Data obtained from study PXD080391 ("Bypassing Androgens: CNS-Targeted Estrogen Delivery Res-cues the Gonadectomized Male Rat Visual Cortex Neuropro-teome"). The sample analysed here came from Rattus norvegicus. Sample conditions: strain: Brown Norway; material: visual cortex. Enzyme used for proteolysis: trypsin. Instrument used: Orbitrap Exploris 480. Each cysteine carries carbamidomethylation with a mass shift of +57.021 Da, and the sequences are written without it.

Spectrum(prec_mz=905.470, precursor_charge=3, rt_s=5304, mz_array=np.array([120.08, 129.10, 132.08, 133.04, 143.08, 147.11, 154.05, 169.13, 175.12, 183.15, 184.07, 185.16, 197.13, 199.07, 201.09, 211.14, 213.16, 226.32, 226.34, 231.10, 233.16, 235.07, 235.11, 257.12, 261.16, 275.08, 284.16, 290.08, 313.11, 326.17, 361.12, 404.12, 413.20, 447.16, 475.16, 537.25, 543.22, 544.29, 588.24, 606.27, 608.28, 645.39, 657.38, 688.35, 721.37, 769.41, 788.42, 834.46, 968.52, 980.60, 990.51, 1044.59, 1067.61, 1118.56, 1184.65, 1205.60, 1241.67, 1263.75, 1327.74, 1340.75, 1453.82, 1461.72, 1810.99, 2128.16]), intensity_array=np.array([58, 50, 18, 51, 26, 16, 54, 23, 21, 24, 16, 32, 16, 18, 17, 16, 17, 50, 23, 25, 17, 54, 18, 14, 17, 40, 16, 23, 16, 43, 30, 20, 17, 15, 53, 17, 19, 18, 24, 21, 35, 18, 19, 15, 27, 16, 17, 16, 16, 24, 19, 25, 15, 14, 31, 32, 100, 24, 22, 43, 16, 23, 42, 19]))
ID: GGCEAIVDTGTSLLVGPVDEVKELQK, 90%
Modified residues: only the fixed ones
Elemental formula: C116H196N30O42S
Backbone bonds with an ion: 10 of 25
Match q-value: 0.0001
Source protein: Cathepsin D (Ctsd, P24268)
Protein's organism: Rattus norvegicus
Neutral mass: 2713.388 Da
Order not fixed by the main ion series: G1-C3, V7-L13, P17-V21, K22-Q25
What each peak is: 129.10 y1-H2O, 133.04 immonium C(cam), 147.11 y1, 275.08 b3, 361.12 int CEA, 404.12 b4, 475.16 b5, 588.24 b6, 645.39 y5, 1184.65 y10, 1241.67 y11, 1340.75 y12, 1453.82 y13